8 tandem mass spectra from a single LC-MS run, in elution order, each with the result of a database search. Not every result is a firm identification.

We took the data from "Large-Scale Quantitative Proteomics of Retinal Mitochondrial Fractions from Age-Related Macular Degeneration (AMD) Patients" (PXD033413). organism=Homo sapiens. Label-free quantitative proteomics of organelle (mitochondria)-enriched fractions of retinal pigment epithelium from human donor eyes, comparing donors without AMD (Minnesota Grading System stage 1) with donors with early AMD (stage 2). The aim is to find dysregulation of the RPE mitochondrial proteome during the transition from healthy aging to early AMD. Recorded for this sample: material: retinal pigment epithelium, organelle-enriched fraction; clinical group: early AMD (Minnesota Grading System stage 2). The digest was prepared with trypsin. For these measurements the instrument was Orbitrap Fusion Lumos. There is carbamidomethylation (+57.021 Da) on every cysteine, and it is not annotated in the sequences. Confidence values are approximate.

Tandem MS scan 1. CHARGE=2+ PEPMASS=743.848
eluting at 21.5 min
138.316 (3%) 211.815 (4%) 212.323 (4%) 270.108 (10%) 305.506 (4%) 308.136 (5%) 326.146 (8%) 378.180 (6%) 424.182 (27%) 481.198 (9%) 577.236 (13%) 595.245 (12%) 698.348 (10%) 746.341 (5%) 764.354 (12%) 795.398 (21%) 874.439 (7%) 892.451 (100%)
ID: GGGPGPGDPPPSETHK
Confidence in the match: high, 90%
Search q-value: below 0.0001
Order taken from the database: G1-G5, P6-D8, P11-K16
Labelled peaks: y6 = 698.348 | y7 +P = 795.398 | y8 +P = 892.451 | b5 = 326.146 | b8 +PGD = 595.245 | y8-H2O = 874.439 | b5-H2O = 308.136 | b8-H2O = 577.236 | PGD internal = 270.108 | PGPGD internal = 424.182

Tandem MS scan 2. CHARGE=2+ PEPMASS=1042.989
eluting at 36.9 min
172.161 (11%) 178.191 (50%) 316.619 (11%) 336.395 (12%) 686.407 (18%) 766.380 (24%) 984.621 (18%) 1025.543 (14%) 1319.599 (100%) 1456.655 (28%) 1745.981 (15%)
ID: GVTSNAVHPGNMMYSNIHR
Confidence in the match: low, 60%
Labelled peaks: y11 = 1319.599 | y12 +H = 1456.655 | b8 = 766.380

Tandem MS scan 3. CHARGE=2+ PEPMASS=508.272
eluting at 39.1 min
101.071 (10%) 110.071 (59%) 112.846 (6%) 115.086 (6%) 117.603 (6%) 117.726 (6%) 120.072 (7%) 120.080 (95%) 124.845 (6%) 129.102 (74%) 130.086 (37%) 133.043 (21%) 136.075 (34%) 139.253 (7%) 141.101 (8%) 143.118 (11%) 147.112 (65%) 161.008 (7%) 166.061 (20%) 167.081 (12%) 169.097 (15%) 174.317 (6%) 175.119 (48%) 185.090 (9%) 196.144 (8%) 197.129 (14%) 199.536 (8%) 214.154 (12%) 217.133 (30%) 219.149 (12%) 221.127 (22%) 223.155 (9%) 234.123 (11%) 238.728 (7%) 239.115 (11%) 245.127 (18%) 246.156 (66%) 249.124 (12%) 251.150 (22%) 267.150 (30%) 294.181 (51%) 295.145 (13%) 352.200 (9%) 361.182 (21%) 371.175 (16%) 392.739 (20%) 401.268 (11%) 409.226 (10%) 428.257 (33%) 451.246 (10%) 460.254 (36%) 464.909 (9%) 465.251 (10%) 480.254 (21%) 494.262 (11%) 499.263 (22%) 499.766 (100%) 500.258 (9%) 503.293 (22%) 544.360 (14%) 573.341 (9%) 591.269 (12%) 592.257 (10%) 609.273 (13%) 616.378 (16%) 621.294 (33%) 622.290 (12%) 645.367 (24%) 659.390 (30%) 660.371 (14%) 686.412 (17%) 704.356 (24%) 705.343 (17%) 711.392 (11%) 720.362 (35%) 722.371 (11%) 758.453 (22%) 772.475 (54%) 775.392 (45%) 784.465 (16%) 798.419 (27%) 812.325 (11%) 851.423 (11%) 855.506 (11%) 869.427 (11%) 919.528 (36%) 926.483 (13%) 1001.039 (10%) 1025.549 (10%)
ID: CPLHTIFK
Confidence in the match: very high, 99%
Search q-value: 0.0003
Order taken from the database: H4-T5
Labelled peaks: y1 +K = 147.112 | y2 +F = 294.181 | y5 +HTI = 645.367 | y6 +L = 758.453 | y7 +P = 855.506 | y7++ = 428.257 | b3 +CPL = 371.175 | b5 +HT = 609.273 | b6 +I = 722.371 | b7 +F = 869.427 | y1-H2O = 129.102 | y1-NH3 = 130.086 | b5-H2O = 591.269 | b6-H2O = 704.356 | b7-H2O = 851.423 | a1 = 133.043 | parent-H2O++ = 499.263 | parent-NH3++ = 499.766 | LHT internal = 352.200 | H immonium = 110.071 | F immonium = 120.080

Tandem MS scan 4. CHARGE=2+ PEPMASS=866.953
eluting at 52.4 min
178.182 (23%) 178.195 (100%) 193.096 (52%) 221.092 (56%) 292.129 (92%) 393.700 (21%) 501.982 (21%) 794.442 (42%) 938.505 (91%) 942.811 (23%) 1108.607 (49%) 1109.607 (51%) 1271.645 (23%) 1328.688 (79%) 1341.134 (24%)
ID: GYAIGYGIGSPHAQTIK
Confidence in the match: high, 90%
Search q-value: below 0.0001
Order taken from the database: G1-Y2, G5-Y6, G7-I8, G9-S10, P11-K17
Labelled peaks: y7 = 794.442 | y9 +GS = 938.505 | y11 +GI = 1108.607 | y13 +GY = 1328.688 | b2 +GY = 221.092 | b3 +A = 292.129 | a2 = 193.096 | y11 isotope = 1109.607

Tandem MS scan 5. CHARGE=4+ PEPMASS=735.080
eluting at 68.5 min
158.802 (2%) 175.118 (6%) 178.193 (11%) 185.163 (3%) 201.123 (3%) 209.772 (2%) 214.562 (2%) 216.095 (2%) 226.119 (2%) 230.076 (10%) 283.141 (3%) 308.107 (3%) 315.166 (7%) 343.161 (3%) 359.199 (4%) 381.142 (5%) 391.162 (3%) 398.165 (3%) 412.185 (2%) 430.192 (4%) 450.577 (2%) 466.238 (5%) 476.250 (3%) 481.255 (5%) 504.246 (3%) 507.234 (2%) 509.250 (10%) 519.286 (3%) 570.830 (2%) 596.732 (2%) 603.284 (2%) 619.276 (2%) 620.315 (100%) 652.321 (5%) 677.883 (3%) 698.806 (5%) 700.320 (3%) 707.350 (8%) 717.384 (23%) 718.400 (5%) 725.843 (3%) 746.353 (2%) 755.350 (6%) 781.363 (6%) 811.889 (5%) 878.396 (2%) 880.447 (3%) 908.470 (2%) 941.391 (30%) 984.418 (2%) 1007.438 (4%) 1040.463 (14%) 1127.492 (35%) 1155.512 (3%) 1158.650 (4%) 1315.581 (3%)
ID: ENHYRPPGSPTCLLCDCYPTGSLSR
Confidence in the match: high, 90%
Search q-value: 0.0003
Order taken from the database: E1-R5, P6-C12, P19-T20, G21-S24
Labelled peaks: y1 +R = 175.118 | y5 = 519.286 | y7 +PT = 717.384 | y7++ = 359.199 | y8 +Y = 880.447 | y9 +C = 1040.463 | y10 +D = 1155.512 | b5 = 700.320 | b12++ = 698.806 | b13++ +L = 755.350 | b14++ +L = 811.889 | b13-H2O++ = 746.353 | a2 = 216.095

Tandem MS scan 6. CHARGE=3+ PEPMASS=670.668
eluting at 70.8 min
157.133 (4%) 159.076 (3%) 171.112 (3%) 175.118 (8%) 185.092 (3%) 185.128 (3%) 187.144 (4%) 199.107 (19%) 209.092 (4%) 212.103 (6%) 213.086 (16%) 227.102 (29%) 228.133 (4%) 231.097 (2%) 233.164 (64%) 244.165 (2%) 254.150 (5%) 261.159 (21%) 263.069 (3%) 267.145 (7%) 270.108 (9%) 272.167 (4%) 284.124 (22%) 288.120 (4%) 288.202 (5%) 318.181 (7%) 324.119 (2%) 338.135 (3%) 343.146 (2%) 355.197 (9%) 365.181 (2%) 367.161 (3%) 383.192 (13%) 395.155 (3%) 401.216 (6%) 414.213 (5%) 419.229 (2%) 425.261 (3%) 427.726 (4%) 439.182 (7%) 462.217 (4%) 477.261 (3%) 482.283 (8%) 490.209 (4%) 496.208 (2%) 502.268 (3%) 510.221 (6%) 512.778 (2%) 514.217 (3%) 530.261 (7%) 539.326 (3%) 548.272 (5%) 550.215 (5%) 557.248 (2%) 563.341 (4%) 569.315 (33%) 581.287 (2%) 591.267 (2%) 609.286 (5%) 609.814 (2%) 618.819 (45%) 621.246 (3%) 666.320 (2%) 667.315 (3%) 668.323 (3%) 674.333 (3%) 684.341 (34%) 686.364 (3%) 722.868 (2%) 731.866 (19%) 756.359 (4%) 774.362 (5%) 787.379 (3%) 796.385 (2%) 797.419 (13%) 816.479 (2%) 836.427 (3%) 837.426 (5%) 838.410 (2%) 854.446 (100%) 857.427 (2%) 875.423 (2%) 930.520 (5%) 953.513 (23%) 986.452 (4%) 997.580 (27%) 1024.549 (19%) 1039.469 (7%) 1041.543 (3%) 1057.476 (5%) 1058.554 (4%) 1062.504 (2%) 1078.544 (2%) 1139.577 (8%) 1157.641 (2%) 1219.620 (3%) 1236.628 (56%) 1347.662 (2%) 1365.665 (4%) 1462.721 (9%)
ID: FLGTEPEPDAVGLDSGHIR
Confidence in the match: very high, 99%
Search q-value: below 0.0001
Order taken from the database: F1-L2
Labelled peaks: y1 +R = 175.118 | y2 +I = 288.202 | y3 +H = 425.261 | y4 +G = 482.283 | y5 +S = 569.315 | y6 +D = 684.341 | y7 +L = 797.419 | y8 +G = 854.446 | y8++ = 427.726 | y9 +V = 953.513 | y9++ = 477.261 | y10 +A = 1024.549 | y10++ = 512.778 | y11 +D = 1139.577 | y12 +P = 1236.628 | y12++ = 618.819 | y13 +E = 1365.665 | y14 +P = 1462.721 | y14++ = 731.866 | y15++ +E = 796.385 | y17++ +GT = 875.423 | b2 +FL = 261.159 | b3 +G = 318.181 | b4 +T = 419.229 | b5 +E = 548.272 | b7 +PE = 774.362 | b9 +PD = 986.452 | b10 +A = 1057.476 | y6-NH3 = 667.315 | y8-NH3 = 837.426 | y12-H2O++ = 609.814 | y13-H2O = 1347.662 | y13-H2O++ = 674.333 | y14-H2O++ = 722.868 | y15-H2O++ = 787.379 | b4-H2O = 401.216 | b5-H2O = 530.261 | b7-H2O = 756.359 | b10-H2O = 1039.469 | a2 = 233.164 | GT internal = 159.076 | LG internal = 171.112 | PD-CO internal = 185.092 | EP-CO internal = 199.107 | EP-H2O internal = 209.092 | PD internal = 213.086 | EP internal = 227.102 | AVG internal = 228.133 | TE internal = 231.097 | GTE-H2O internal = 270.108 | PDA internal = 284.124 | GTE internal = 288.120 | PDAV internal = 383.192 | PEPD internal = 439.182 | PEPDA internal = 510.221 | PEPDAV internal = 609.286

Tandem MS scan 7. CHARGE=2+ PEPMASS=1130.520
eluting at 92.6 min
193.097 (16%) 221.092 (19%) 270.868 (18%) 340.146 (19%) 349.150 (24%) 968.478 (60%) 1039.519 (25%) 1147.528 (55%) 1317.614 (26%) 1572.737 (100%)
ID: SAMDSPVPASMFAPEPSSPGAAR
Confidence in the match: low, 60%
Labelled peaks: y10 = 968.478 | y11 +A = 1039.519 | y13 +MF = 1317.614 | y16 +PAS = 1572.737

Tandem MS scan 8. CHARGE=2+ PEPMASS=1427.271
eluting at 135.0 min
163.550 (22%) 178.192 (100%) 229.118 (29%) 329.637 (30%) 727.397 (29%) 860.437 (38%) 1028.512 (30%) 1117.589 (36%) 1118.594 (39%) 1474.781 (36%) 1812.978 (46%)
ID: EVILSGGAINSPQLLMLSGIGNADDLKK
Confidence in the match: low, 60%
Labelled peaks: y8 = 860.437 | y11 +SGI = 1117.589 | y14 +LML = 1474.781 | y17 +PQL = 1812.978 | b2 +EV = 229.118 | b8 = 727.397 | y11 isotope = 1118.594